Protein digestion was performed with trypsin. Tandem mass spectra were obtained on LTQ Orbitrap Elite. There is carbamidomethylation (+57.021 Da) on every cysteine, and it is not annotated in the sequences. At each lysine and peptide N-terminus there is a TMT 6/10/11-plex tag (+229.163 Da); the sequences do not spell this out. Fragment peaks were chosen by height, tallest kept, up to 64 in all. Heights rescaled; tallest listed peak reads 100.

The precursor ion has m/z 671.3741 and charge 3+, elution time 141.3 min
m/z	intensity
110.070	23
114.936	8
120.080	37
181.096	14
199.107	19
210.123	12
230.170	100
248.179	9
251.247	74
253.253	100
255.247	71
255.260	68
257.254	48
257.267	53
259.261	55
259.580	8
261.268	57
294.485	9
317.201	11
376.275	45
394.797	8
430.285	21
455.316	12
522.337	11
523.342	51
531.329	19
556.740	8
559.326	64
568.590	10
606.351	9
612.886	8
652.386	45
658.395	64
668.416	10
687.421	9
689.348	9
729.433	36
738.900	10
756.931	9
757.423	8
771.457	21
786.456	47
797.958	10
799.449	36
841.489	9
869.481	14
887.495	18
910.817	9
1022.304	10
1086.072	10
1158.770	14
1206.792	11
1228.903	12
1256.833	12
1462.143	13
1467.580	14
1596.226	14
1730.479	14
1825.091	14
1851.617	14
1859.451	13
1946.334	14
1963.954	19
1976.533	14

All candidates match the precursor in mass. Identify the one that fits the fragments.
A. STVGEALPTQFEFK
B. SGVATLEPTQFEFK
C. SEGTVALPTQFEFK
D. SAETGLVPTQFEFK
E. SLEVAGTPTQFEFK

Result: E, SLEVAGTPTQFEFK. Ion matches (b and y): 6 for A, 6 for B, 6 for C, 6 for D and 11 for E.

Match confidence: 99%
Identified fragments:
  120.080 imm(F)
  230.170 tag ion
  317.201 b1
  376.275 y1
  430.285 b2
  523.342 y2
  531.329 a3
  559.326 b3
  652.386 y3
  658.395 b4
  729.433 b5
  786.456 b6
  799.449 y4
  869.481 b7-H2O
  887.495 b7